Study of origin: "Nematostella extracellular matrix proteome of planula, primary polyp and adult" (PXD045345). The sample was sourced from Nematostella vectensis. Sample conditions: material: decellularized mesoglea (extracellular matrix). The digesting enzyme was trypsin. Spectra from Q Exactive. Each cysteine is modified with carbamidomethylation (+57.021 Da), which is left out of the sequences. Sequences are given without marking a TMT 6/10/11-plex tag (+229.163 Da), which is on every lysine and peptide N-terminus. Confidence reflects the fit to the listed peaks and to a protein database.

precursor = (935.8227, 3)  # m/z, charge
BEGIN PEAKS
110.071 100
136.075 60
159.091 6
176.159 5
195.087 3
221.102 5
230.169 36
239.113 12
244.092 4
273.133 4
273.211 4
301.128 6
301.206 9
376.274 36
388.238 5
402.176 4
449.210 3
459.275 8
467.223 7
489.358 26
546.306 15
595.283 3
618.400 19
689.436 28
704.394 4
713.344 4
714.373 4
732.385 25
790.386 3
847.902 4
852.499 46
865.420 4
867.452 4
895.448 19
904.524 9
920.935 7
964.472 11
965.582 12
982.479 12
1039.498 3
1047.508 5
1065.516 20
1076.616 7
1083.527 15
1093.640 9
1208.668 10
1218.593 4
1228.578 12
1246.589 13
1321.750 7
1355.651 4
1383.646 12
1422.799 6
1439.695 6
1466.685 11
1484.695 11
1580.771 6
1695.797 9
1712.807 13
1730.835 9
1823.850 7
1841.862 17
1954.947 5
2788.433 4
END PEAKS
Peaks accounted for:
110.071  Imm-H
136.075  Imm-Y
159.091  Imm-W
221.102  internal HT-H2O
230.169  tag ion
239.113  internal HT
244.092  internal DQ
273.133  internal YH-CO
273.211  a1
301.128  internal YH
301.206  b1
376.274  y1
388.238  b2
402.176  internal TYH
459.275  b3
467.223  internal HTLD
489.358  y2
546.306  b4
618.400  y3
689.436  y4
704.394  a5
714.373  b5-H2O
732.385  b5
790.386  b12-H2O++
847.902  b13-H2O++
852.499  y5
867.452  a6
895.448  b6
920.935  b14++
964.472  b7-H2O
965.582  y6
982.479  b7
1065.516  b8-H2O
1076.616  y7-NH3
1083.527  b8
1093.640  y7
1208.668  y8
1218.593  a9
1228.578  b9-H2O
1246.589  b9
1321.750  y9
1355.651  a10
1383.646  b10
1422.799  y10
1466.685  b11-H2O
1484.695  b11
1712.807  b13
1823.850  b14-NH3
Hits:
1. ASASWYSTYHTLDQIYAELK, secure, 99%
Modified residues: only the fixed ones
Chemical formula: C124[13C]8H195N27[15N]2O38
Protein: Peptidase M14 domain-containing protein (NEMVEDRAFT_v1g87987, A7RNM7)
Measured neutral mass: 2804.446 Da